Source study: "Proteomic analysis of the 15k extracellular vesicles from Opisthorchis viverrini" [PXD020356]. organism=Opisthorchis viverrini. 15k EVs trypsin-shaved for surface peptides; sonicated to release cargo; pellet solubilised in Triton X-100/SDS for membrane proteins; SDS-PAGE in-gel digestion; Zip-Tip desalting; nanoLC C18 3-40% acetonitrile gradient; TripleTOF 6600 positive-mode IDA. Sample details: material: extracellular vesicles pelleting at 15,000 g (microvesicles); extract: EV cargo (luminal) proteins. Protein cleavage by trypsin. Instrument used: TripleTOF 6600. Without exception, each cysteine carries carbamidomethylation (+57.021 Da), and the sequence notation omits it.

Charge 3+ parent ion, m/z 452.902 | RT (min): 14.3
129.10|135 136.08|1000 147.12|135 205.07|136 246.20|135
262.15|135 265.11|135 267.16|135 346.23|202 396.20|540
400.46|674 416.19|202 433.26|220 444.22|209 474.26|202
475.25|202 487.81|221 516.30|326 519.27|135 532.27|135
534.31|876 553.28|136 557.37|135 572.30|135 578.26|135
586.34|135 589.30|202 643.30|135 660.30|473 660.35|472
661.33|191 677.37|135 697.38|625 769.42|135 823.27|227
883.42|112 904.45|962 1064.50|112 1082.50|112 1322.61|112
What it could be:
* RIYTYADQAQK (prob. 0.98)
PTMs: none; Calculated mass: 1355.6834 Da; From protein: t-SNARE coiled-coil homology domain-containing protein (T265_06001, A0A074ZTZ7); Residues: 106-116
Fragment matches: imm Y at 136.08, y1 at 147.12, b3 at 433.26, y4 at 474.26, b4-H2O at 516.30, b4 at 534.31, y5 at 589.30, y6-NH3 at 643.30, b5 at 697.38, b7 at 883.42, b9-H2O at 1064.50